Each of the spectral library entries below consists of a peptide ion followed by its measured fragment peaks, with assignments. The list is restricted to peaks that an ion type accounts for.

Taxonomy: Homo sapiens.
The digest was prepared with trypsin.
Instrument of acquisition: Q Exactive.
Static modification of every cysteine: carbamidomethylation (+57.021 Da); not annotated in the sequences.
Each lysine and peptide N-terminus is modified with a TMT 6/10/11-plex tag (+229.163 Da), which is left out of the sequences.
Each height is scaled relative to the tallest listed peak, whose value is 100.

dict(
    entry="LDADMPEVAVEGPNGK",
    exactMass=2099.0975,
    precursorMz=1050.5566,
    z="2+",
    m_z=[227.102, 230.170, 302.098, 315.256, 376.275, 397.209, 433.297, 458.281, 529.318, 644.346, 644.395, 701.415, 747.389, 775.386, 812.454, 830.458, 973.489, 1001.482],
    rel_int=[7, 77, 6, 9, 14, 8, 10, 42, 13, 100, 8, 31, 14, 28, 8, 10, 8, 31],
    ion=["PE internal", "intact tag", "DAD internal", "a1", "y1", "PEVA internal", "y2", "b2", "b3", "b4", "y4", "y5", "a5", "b5", "y6-H2O", "y6", "a7", "b7"]
)
ID confidence: 0.99

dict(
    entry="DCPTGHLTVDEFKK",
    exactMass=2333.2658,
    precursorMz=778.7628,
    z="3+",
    m_z=[110.071, 167.093, 195.088, 230.170, 317.202, 345.197, 376.276, 449.210, 477.234, 505.229, 547.271, 675.335, 703.330, 732.355, 760.352, 869.417, 880.604, 897.412, 1009.648, 1124.677, 1223.747, 1324.788, 1325.639],
    rel_int=[54, 11, 6, 100, 7, 35, 27, 12, 26, 30, 9, 12, 21, 9, 61, 40, 9, 20, 26, 16, 10, 20, 10],
    ion=["imm H", "GH-CO internal", "GH internal", "intact tag", "a1", "b1", "y1", "b6++", "a2", "b2", "b8-H2O++", "a4", "b4", "a5", "b5", "a6", "y3", "b6", "y4", "y5", "y6", "y7", "b10"]
)
ID confidence: 0.99

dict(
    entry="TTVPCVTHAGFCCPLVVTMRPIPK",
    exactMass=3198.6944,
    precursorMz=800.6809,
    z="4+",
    m_z=[110.071, 120.081, 133.043, 183.149, 209.103, 211.144, 230.096, 230.170, 239.114, 258.090, 310.212, 331.217, 371.174, 376.276, 414.254, 432.265, 473.328, 503.339, 513.323, 531.334, 554.295, 683.465, 760.423, 788.418, 859.490, 887.488, 970.522, 988.533, 1071.656, 1170.726, 1269.795, 1479.927],
    rel_int=[94, 18, 22, 8, 13, 8, 17, 49, 12, 17, 10, 12, 9, 17, 9, 51, 60, 26, 15, 100, 8, 13, 11, 39, 12, 16, 13, 20, 10, 13, 10, 30],
    ion=["imm H", "imm F", "imm C(cam)", "PL-CO internal", "HA internal", "PL internal", "PC-CO internal", "intact tag", "TH internal", "PC internal", "PLV internal", "b1", "CPL internal", "y1", "b2-H2O", "b2", "y2", "a3", "b3-H2O", "b3", "b8-H2O++", "y4", "a5", "b5", "a6", "b6", "b7-H2O", "b7", "y7", "y8", "y9", "y11"]
)
ID confidence: 0.99

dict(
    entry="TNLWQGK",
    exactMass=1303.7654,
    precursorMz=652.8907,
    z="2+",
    m_z=[159.092, 230.170, 303.223, 331.219, 376.276, 417.267, 427.251, 433.299, 445.262, 530.352, 543.346, 544.331, 558.346, 561.358, 716.433, 744.428, 747.439, 844.486, 872.485, 974.566],
    rel_int=[9, 100, 13, 22, 15, 15, 4, 32, 51, 36, 4, 10, 34, 20, 13, 12, 14, 3, 6, 4],
    ion=["imm W", "intact tag", "a1", "b1", "y1", "a2", "b2-H2O", "y2", "b2", "a3", "y3-H2O", "y3-NH3", "b3", "y3", "a4", "b4", "y4", "a5", "b5", "y6"]
)
ID confidence: 0.99

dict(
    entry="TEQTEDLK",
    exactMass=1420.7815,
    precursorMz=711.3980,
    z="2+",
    m_z=[230.170, 303.223, 331.218, 376.276, 432.265, 460.261, 489.360, 560.324, 588.320, 604.387, 661.373, 689.371, 733.430, 790.415, 818.410, 834.477, 915.428, 933.436, 962.537, 1046.522, 1091.579],
    rel_int=[100, 16, 27, 40, 14, 36, 74, 9, 27, 17, 7, 12, 11, 6, 17, 16, 7, 88, 10, 12, 11],
    ion=["intact tag", "a1", "b1", "y1", "a2", "b2", "y2", "a3", "b3", "y3", "a4", "b4", "y4", "a5", "b5", "y5", "b6-H2O", "b6", "y6", "b7", "y7"]
)
ID confidence: 0.99